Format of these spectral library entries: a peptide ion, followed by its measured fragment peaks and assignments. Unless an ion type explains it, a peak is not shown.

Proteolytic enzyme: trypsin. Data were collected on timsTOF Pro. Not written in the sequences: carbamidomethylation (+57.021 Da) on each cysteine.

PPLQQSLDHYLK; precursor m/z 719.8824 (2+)
1114.539   172 [y9-NH3+] / 879.451   999 [b8+] / 711.371   131 [precursor-NH3++] /
710.879   221 [precursor-H2O++] / 671.354   832 [y11++] / 646.832   443 [b11++] /
590.299   425 [b10++] / 566.289   175 [y9++] / 560.315   547 [y4+] /
557.776   149 [y9-NH3++] / 508.763   139 [b9++] / 436.257   451 [b4+] /
416.153   112 [internal-DHY] / 316.149   128 [internal-SLD] / 260.194   112 [y2+]
Estimated probability: 95%

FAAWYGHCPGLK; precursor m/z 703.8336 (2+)
1117.517   264 [y9+] / 931.434   456 [y8+] / 768.370   999 [y7+] /
711.353   452 [y6+] / 621.795   213 [y11-NH3++] / 594.773   273 [y10++] /
574.305   388 [y5+] / 559.262   339 [y9++] / 550.748   234 [y9-NH3++] /
518.174   224 [internal-YGHC] / 414.268   158 [y4+] / 315.109   139 [internal-CPG] /
290.145   144 [b3+]
Estimated probability: 99%